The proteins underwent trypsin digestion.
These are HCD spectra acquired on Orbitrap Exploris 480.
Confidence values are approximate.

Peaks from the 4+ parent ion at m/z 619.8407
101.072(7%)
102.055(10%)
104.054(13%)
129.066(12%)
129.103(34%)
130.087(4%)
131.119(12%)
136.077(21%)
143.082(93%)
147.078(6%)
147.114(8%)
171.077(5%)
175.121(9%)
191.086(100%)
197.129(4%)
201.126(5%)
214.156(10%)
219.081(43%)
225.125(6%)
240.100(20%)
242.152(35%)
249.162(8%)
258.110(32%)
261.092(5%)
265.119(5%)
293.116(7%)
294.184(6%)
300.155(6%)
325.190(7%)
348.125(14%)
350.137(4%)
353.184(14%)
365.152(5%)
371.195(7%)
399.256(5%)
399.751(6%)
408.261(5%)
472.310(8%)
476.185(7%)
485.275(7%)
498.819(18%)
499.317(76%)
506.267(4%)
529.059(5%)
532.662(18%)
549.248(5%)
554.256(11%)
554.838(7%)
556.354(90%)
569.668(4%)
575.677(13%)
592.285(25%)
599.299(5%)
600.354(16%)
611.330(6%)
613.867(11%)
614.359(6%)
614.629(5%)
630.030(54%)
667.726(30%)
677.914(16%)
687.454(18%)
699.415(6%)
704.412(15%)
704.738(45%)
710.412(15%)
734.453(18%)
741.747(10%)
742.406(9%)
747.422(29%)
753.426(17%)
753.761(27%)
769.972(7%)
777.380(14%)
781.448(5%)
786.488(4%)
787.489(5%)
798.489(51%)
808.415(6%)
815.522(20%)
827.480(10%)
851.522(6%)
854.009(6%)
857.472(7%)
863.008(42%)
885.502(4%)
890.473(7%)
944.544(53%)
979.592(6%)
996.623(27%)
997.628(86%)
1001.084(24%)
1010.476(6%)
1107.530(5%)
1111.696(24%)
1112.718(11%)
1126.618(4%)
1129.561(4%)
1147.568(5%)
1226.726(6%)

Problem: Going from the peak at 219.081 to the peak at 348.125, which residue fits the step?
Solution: For a gap of 129.044, the match is glutamate (E), with residue mass 129.043.

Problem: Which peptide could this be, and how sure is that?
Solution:
- SMEQIYEGAIKDPAKQGTKLLR 0.99

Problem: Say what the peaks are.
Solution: imm(Q) 101.072 | imm(E) 102.055 | imm(M) 104.054 | int GA 129.066 | imm(Y) 136.077 | y1 175.121 | a2 191.086 | int QI-CO 214.156 | b2 219.081 | int EQ-H2O 240.100 | int QI 242.152 | int EQ 258.110 | int ME 261.092 | int YE-CO 265.119 | int YE 293.116 | b3 348.125 | int YEG 350.137 | int EQI-H2O 353.184 | int EQI 371.195 | y7-H2O²⁺ 399.256 | y7-NH3²⁺ 399.751 | y7²⁺ 408.261 | y8²⁺ 472.310 | b4 476.185 | y9-H2O²⁺ 498.819 | y9-NH3²⁺ 499.317 | y15³⁺ 532.662 | y10²⁺ 556.354 | y16³⁺ 575.677 | y11²⁺ 613.867 | y17³⁺ 630.030 | y18³⁺ 667.726 | y12²⁺ 677.914 | y6 687.454 | y19³⁺ 710.412 | y13²⁺ 734.453 | y20³⁺ 753.426 | y20³⁺ isotope 753.761 | y14²⁺ 769.972 | y15²⁺ 798.489 | y7 815.522 | y16-H2O²⁺ 854.009 | y16²⁺ 863.008 | y17²⁺ 944.544 | y9-NH3 997.628 | y18²⁺ 1001.084 | y10 1111.696 | y11 1226.726

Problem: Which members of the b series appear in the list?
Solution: b2, b3 and b4.